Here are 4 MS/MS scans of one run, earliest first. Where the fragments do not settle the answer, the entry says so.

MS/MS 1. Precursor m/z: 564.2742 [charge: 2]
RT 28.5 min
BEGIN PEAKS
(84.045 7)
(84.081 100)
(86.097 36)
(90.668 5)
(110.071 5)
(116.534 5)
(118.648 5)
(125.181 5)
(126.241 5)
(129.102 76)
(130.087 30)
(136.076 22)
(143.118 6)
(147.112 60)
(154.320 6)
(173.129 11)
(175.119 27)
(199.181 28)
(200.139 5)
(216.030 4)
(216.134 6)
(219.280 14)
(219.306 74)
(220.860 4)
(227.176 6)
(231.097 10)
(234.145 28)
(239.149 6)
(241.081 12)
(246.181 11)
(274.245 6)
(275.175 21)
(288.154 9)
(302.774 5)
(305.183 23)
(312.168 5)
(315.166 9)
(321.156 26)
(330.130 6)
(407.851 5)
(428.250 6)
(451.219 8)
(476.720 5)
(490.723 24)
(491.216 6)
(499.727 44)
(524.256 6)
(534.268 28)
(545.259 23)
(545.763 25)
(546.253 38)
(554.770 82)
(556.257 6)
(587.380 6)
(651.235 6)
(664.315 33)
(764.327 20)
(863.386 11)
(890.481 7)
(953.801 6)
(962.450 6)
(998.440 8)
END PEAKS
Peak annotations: no ion series assigned
Peptide: no peptide assigned

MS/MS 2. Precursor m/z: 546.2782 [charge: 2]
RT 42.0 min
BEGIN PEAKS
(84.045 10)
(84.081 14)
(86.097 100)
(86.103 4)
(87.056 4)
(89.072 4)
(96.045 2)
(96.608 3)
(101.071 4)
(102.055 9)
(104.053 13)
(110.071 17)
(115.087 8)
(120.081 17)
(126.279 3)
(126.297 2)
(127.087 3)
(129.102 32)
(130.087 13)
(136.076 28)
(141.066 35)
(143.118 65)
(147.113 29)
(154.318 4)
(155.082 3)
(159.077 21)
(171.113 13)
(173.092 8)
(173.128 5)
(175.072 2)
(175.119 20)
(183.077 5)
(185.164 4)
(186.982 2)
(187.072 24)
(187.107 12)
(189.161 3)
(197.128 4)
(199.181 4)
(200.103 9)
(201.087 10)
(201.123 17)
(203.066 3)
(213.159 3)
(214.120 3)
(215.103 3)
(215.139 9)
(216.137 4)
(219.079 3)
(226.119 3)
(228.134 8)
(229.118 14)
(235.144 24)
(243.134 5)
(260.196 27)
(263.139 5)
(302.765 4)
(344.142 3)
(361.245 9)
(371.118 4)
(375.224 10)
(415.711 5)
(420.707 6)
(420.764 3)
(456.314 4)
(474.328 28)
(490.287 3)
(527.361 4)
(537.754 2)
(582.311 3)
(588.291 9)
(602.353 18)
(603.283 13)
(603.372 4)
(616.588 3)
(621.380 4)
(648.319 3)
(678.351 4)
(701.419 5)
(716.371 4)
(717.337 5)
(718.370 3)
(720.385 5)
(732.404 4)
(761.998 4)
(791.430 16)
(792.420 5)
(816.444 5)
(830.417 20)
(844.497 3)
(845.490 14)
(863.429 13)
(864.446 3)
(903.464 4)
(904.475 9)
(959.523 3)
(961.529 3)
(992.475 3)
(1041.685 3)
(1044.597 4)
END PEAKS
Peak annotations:
y1 +R 175.119
y5 603.283
y6 +L 716.371
y7 +F 863.429
y8 +E 992.475
b2 +VE 229.118
a2 201.123
imm. E-18 84.045
imm. L/I 86.097
imm. N 87.056
imm. Q 101.071
imm. E 102.055
imm. F 120.081
Peptide: VEFLGEQNR
Match confidence: 0.70
Probable co-eluting peptide: ADSDVNIDLK, charge 2, m/z 545.27; its peaks: y1 147.113, b2 187.072, y2 260.196, y3 375.224, y5 602.353, y6 701.419, y7 816.444

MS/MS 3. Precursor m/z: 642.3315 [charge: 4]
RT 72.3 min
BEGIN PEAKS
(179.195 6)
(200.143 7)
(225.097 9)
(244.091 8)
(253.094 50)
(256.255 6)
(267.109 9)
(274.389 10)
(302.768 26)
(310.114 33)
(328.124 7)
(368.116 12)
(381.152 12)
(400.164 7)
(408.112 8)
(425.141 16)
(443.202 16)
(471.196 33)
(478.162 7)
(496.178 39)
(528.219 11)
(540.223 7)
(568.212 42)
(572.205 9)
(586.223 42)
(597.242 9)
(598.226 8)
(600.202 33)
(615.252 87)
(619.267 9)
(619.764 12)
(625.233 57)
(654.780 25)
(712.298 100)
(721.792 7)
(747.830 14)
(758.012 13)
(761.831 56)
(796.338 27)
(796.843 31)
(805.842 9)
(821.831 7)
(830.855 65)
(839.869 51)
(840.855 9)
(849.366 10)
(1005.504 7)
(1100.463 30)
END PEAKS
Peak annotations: no ion series assigned
Peptide: no peptide assigned

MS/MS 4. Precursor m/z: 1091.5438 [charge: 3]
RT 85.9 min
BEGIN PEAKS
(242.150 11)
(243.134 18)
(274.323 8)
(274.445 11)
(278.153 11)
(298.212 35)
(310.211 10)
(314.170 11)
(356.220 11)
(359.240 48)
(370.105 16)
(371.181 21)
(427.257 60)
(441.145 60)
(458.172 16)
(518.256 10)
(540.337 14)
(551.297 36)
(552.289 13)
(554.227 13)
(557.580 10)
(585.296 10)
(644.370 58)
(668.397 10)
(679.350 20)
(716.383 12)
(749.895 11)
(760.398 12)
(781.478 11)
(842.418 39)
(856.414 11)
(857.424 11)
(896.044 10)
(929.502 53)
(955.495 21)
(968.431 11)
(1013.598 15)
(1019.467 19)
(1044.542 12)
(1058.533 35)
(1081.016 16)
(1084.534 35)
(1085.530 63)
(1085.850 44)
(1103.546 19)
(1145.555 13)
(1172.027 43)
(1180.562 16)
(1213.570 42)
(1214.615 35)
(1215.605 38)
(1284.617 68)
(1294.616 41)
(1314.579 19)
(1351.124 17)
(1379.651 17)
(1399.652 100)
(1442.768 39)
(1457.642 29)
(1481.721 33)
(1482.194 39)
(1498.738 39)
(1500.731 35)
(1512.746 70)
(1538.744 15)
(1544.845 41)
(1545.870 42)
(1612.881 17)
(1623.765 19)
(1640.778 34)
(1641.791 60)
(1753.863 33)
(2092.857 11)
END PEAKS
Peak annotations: no ion series assigned
Peptide: unidentified

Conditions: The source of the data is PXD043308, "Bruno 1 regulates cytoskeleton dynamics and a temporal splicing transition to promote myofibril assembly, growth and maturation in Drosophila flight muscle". The biological source of the sample is Drosophila melanogaster. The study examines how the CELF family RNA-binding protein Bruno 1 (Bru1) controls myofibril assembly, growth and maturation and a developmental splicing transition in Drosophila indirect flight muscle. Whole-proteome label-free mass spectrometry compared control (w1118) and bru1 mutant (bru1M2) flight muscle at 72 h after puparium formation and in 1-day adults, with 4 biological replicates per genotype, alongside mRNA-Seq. Digestion protease: trypsin. Instrument: Q Exactive HF, HCD.